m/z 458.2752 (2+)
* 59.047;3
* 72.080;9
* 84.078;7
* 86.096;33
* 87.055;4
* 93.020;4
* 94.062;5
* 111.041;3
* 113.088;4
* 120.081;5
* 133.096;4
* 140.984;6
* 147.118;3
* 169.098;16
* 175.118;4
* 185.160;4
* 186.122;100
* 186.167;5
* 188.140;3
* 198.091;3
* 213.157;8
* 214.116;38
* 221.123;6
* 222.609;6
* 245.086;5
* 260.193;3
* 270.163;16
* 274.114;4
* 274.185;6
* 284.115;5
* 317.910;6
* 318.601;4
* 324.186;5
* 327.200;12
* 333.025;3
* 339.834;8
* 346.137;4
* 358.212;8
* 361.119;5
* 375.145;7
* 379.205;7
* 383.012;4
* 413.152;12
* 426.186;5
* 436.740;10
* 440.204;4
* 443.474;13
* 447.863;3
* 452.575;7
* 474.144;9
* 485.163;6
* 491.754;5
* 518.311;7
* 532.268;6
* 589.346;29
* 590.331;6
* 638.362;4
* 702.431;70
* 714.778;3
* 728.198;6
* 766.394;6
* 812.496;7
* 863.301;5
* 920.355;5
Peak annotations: y1 175.118; y2 274.185; y4 518.311; y5 589.346; y6 702.431; b2 214.116; b3 327.200; a1 87.055; a2 186.122; internal-VL 213.157; immonium V 72.080; immonium L/I 86.096
Putative peptide: NVLAMLVR
Chance of being right: 95%
Lower-ranked matches: none close
Mods: none | Calculated monoisotopic mass: 914.5372 Da | Matched intensity: 51% | Bond coverage: 5 of 7

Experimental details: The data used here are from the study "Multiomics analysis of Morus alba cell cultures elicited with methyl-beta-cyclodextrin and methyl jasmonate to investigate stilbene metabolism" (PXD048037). In terms of species, the sample is from Morus alba. Experimental condition: material: suspension culture cells; extract: total protein, phenol extraction, tryptic digest; time: 24 h. Digestion was done with trypsin. Measured on 6550 iFunnel Q-TOF LC/MS (CID).